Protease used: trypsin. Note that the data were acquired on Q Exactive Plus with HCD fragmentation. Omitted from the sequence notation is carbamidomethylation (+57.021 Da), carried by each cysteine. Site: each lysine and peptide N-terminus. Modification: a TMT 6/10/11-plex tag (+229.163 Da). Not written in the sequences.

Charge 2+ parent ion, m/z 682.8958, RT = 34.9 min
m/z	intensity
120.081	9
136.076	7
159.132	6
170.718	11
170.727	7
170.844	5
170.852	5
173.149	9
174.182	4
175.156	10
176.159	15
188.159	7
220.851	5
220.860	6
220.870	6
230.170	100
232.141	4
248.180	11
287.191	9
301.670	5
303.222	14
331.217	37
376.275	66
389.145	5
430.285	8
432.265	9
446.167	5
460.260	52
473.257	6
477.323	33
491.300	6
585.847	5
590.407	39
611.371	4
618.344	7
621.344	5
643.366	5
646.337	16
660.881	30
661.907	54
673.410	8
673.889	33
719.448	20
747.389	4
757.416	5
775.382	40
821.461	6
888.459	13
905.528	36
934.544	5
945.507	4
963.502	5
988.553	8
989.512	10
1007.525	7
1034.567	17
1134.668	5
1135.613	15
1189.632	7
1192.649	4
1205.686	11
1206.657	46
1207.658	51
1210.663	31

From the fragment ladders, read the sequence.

Precursor (2+) at m/z 682.8958: neutral mass 1363.777 Da.

Beginning at water plus a proton (19.018), read the y ions from the C-terminus:
y1 376.275: +357.257 = K(+229.16)
y2 477.323: +101.048 = T
y3 590.407: +113.084 = L/I
y4 719.448: +129.041 = E
y5 905.528: +186.080 = W
y6 1034.567: +129.039 = E
What remains between the final y ion and the whole peptide (MH+)? 330.22 = T with the terminal +229.16

b ladder, read from the N-terminal end, beginning with a proton (1.007):
b1 331.217: +330.210 = T with the terminal +229.16
b2 460.260: +129.043 = E
b3 646.337: +186.077 = W
b4 775.382: +129.045 = E
b5 888.459: +113.077 = L/I
b6 989.512: +101.053 = T
Step from the final b ion to the whole peptide (MH+ - H2O): 357.26 = K(+229.16)

TEWELTK is the matched peptide, and its calculated mass is 1363.775 Da. The masses do not tell L from I, so that choice is not read from the ladders.

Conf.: firm
Matched peaks:
230.17 whole tag
303.22 a(1)
331.22 b(1)
376.28 y(1)
432.27 a(2)
460.26 b(2)
477.32 y(2)
590.41 y(3)
618.34 a(3)
646.34 b(3)
673.89 p-18^2+
719.45 y(4)
747.39 a(4)
775.38 b(4)
888.46 b(5)
905.53 y(5)
989.51 b(6)
1034.57 y(6)